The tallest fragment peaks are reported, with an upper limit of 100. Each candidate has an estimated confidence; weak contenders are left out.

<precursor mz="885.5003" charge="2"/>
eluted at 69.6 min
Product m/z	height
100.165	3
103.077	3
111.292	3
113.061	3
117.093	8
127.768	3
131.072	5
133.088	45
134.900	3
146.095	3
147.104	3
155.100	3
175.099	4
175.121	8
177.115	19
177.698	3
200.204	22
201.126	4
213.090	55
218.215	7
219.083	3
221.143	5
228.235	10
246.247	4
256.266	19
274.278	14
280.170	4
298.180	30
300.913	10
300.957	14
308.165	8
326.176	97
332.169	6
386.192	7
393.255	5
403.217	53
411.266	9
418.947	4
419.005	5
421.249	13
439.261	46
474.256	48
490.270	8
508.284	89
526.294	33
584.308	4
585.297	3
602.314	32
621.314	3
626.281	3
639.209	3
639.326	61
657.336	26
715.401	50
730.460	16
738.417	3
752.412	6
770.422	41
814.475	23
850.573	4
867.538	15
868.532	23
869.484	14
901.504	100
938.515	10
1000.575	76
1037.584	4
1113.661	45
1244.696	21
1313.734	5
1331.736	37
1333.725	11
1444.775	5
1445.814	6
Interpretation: (+26)-EGLLSMLVSVLQAPMR
Reliability: 0.90
PTMs: an acetaldehyde adduct on the N-terminus
Mass error: +15.9 ppm
Intensity explained: 76%
Backbone bonds with an ion: 13 of 15
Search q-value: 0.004
From protein: Large ribosomal subunit protein uL10 (rplJ, A0A1D2L463)
Taxon: Brochothrix thermosphacta
Neutral mass: 1768.986 Da
Order taken from the database: E1-G2, P14-M15
Annotated peaks:
901.504: y8
326.176: b3
508.284: b5-18
1000.575: y9
639.326: b6-18
213.090: b2
403.217: y3
715.401: y6
474.256: y4
439.261: b4
1113.661: y10
770.422: b7
1331.736: y12
526.294: b5
602.314: y5
298.180: a3
657.336: b6
814.475: y7
1244.696: y11
869.484: b8
421.249: b4-18
938.515: b9-18
411.266: a4
175.121: y1
308.165: b3-18
386.192: y3-17
752.412: b7-18
332.169: int. LSM
1313.734: y12-18
1037.584: b10-18
201.126: int. LS
219.083: int. SM

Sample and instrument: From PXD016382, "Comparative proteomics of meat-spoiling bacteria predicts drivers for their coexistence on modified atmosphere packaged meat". Sample details: material: bacterial cells; medium: meat simulation medium; time: exponential growth phase. The digesting enzyme was trypsin. Spectra from Q Exactive HF-X, fragmentation method HCD.